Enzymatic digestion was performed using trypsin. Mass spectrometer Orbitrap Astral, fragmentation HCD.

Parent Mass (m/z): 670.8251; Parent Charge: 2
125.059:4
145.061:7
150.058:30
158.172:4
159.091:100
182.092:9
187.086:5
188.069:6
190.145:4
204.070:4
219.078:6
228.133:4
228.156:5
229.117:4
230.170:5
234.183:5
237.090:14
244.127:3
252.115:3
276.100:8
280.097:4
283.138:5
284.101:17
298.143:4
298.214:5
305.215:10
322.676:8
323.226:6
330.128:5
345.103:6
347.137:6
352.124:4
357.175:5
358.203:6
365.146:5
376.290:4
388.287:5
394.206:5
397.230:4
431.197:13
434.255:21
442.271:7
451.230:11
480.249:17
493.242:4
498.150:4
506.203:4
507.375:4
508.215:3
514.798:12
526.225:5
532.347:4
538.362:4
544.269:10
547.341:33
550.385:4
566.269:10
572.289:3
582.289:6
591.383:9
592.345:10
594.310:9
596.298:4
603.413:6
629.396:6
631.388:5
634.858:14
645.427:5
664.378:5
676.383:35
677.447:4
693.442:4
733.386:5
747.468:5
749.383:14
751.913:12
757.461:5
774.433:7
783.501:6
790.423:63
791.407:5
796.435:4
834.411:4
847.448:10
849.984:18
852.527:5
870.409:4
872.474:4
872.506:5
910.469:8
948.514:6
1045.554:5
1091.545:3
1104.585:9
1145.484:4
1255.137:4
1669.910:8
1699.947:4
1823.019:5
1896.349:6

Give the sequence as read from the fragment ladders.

A precursor at m/z 670.8251 with charge 2+ means a neutral mass of 1339.636 Da.

From the C-terminus, the y series, with water plus one proton (19.018) as its origin:
y1 150.058: +131.040 = M
y2 237.090: +87.032 = S
y? 365.146: +128.056 = maybe Q, or A + G; order not shown
Last y -> MH+ (whole peptide): 975.50 = a gap of unknown composition

b series, read from the N-terminus, starting from a proton (1.007):
b1 434.255: +433.248 = E with the terminal +304.21
b2 547.341: +113.086 = L/I
b3 676.383: +129.042 = E
b4 790.423: +114.040 = N

Given the precursor mass, the b ion at 790.423 and the y ion at 365.146 break bonds that are 186.08 apart: W

So far the sequence reads [+304.2071]-ELENW<gap 128.056>SM, with masses in place of the unread parts. Leu and Ile weigh the same, so both are written L.

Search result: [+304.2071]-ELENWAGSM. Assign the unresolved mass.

AG weighs 128.059, for the gap of 128.056.
Its calculated mass is 1339.640 Da, and the precursor gives 1339.636.

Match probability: 0.99
Assigned peaks: 150.06 = y1, 237.09 = y2, 365.15 = y4, 434.26 = b1, 547.34 = b2, 676.38 = b3, 790.42 = b4, 219.08 = y2-H2O, 276.10 = y3-H2O, 347.14 = y4-H2O, 357.18 = internal LEN, 159.09 = immonium W, 305.22 = cleaved tag